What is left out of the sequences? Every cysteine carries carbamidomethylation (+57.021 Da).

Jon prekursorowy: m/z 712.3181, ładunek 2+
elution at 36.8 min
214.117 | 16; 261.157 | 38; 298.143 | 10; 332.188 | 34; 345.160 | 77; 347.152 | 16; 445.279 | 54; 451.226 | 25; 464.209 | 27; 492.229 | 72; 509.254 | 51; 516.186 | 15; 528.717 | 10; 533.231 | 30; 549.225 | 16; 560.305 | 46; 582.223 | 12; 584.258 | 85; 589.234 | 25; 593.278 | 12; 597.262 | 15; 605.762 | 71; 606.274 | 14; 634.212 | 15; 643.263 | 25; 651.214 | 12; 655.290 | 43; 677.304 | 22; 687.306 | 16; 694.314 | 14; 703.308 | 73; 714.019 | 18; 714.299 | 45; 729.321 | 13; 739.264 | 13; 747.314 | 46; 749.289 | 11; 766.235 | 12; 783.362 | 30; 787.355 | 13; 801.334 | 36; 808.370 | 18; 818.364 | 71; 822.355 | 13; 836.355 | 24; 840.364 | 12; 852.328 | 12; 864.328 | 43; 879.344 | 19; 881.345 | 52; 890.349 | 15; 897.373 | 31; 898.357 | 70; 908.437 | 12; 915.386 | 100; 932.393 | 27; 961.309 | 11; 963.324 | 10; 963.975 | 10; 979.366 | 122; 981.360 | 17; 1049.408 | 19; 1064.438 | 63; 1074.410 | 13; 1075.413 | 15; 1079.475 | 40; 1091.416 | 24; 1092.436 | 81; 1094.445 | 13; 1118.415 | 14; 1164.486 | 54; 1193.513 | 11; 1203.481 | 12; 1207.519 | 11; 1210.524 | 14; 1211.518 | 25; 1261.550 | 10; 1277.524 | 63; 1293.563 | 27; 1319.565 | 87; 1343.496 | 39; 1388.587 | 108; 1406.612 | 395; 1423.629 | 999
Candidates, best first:
1. NVMFNAYDIANK + an aluminium ion in place of three protons (+23.958 Da) (site open) [90%]
Protein's organism: Flavobacterium johnsoniae
Fragment matches:
261.157: y2 +NK
332.188: y3 +A
445.279: y4 +I
584.258: y5 +D(al)
747.314: y6 +Y
818.364: y7 +A
932.393: y8 +N
1079.475: y9 +F
1210.524: y10 +M
605.762: y10^2+
655.290: y11^2+ +V
214.117: b2 +NV
345.160: b3 +M
492.229: b4 +F
606.274: b5 +N
677.304: b6 +A
840.364: b7 +Y
979.366: b8 +D(al)
1092.436: b9 +I
1277.524: b11 +AN
729.321: y6-H2O
801.334: y7-NH3
915.386: y8-NH3
589.234: b5-NH3
822.355: b7-H2O
1074.410: b9-H2O
1075.413: b9-NH3
703.308: parent-H2O^2+
1423.629: parent

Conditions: Sample from Flavobacterium johnsoniae. Protease: trypsin. MS/MS acquired on timsTOF Pro.